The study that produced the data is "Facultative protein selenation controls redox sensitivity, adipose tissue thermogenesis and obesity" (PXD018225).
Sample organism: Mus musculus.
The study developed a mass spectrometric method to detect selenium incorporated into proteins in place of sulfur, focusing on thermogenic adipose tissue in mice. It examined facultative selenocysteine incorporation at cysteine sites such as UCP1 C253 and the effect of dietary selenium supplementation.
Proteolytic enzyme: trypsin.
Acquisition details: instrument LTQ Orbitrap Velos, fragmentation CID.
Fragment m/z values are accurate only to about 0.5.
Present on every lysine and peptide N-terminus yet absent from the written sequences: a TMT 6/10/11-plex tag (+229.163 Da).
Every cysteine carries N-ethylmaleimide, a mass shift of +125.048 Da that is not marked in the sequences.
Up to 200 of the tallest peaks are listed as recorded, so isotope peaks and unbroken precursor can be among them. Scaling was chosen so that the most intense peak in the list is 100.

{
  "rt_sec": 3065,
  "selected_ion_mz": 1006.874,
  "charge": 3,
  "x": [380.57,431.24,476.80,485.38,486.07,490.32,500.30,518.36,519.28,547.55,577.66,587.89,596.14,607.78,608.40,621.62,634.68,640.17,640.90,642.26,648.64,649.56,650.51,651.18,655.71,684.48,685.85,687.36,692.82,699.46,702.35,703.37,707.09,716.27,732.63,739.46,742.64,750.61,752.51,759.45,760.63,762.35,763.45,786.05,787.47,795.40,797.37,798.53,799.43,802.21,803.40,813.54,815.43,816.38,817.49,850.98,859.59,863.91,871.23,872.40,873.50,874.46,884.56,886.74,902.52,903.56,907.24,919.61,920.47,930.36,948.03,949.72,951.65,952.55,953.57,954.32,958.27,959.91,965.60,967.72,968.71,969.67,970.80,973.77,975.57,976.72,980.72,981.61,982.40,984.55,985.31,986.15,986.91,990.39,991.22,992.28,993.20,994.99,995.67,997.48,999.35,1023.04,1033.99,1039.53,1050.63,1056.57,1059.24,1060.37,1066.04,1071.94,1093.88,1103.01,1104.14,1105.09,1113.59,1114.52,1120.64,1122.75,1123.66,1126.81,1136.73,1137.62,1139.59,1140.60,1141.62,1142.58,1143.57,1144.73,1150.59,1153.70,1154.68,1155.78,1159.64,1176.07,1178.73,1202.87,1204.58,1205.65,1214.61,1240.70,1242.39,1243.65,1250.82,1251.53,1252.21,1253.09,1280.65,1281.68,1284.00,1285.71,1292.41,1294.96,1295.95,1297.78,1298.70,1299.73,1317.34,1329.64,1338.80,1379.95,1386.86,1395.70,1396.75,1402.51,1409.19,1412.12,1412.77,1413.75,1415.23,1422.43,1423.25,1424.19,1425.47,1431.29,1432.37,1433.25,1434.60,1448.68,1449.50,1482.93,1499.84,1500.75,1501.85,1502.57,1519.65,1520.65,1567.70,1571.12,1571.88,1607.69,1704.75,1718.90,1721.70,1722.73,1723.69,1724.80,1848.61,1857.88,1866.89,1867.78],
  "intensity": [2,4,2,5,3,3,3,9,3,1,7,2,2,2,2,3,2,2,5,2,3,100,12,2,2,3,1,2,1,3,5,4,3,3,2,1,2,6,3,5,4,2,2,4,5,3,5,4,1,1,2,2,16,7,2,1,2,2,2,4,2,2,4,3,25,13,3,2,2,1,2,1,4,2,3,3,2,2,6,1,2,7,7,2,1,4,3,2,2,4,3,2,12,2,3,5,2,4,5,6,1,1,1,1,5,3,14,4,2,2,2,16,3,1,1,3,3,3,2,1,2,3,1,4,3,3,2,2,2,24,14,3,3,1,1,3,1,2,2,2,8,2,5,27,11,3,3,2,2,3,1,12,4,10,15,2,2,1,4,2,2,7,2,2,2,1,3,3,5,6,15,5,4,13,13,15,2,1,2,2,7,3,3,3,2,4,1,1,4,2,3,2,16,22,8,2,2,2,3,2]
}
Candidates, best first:
1) NSSPSISPNTSFASDGSPSPLGGIKR	0.99
Formula: C124[13C]8H214N34[15N]2O44
Matched intensity: 39%
Cleavages seen: 15 of 25
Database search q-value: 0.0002
Taxon: Mus musculus
Residues whose order the peaks leave open: N1-S2, P4-S5, P8-N9, T10-S11, G16-S17, P20-L21, G22-R26
Peak identities: 759.45 -> y(5); 969.67 -> y(7); 1056.57 -> y(8); 1153.70 -> y(9); 1297.78 -> y(11); 649.56 -> y(11)++; 1412.77 -> y(12); 1499.84 -> y(13); 786.05 -> y(14)++; 859.59 -> y(15)++; 953.57 -> y(17)++; 1059.24 -> y(19)++; 1103.01 -> y(20)++; 1251.53 -> y(23)++; 1294.96 -> y(24)++; 431.24 -> b(2); 518.36 -> b(3); 702.35 -> b(5); 815.43 -> b(6); 902.52 -> b(7); 1721.70 -> b(15); 951.65 -> y(7)-H2O; 490.32 -> a(3); 519.28 -> b(3) iso1; 816.38 -> b(6) iso1; 903.56 -> b(7) iso1; 952.55 -> y(7)-H2O iso1; 1154.68 -> y(9) iso1; 1500.75 -> y(13) iso1